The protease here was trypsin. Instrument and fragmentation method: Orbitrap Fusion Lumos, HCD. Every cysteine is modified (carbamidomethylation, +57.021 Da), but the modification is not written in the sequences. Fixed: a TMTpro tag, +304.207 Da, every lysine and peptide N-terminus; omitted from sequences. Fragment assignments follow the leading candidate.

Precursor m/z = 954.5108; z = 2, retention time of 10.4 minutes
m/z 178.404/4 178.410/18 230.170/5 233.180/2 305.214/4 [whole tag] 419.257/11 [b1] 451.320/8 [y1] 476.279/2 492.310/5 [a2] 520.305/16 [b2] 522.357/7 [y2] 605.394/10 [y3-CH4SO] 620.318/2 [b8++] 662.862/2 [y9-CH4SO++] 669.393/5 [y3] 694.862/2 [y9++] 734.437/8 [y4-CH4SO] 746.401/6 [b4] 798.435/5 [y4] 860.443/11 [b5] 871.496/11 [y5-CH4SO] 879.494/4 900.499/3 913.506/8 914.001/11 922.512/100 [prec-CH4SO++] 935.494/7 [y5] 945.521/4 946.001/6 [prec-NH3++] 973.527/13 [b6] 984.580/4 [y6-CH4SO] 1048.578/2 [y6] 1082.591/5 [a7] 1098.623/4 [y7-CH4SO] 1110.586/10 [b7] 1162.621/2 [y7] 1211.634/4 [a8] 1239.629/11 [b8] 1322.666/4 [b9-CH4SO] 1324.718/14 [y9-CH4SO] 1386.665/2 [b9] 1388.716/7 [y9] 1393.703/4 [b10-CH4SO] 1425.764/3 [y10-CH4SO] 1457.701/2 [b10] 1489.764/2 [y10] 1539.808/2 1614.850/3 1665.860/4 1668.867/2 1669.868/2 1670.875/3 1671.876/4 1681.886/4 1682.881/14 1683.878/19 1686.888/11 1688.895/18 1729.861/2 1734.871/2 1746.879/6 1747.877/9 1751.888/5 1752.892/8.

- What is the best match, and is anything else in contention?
  NTPENLHEM[Oxidation]AK - 0.99

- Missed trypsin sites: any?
  No.

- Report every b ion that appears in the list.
  b1, b2, b4, b5, b6, b7, b8, b9 and b10.